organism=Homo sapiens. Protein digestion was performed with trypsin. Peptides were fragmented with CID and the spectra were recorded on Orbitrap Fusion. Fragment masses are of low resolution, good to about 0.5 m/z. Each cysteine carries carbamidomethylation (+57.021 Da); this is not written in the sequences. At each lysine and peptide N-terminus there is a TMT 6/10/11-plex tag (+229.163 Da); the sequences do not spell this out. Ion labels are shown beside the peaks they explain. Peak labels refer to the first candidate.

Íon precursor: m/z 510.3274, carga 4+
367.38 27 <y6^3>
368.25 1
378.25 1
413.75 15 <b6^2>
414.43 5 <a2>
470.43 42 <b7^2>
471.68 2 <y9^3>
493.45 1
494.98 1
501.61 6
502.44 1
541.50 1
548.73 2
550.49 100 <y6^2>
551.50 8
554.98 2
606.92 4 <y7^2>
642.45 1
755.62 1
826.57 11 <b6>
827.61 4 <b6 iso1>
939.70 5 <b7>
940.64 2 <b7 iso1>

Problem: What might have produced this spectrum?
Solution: VIIAEALPPKDGK, 99%

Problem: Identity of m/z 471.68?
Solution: Identity of m/z 471.68: y9^3 - the last 9 residues (EALPPKDGK), charge 3+.

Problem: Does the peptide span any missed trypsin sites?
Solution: Total missed: 1 (after K10).

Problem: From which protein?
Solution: Polyamine-transporting ATPase 13A3 (ATP13A3, Q9H7F0), residues 771 to 783.

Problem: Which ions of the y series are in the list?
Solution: y6, y7 and y9.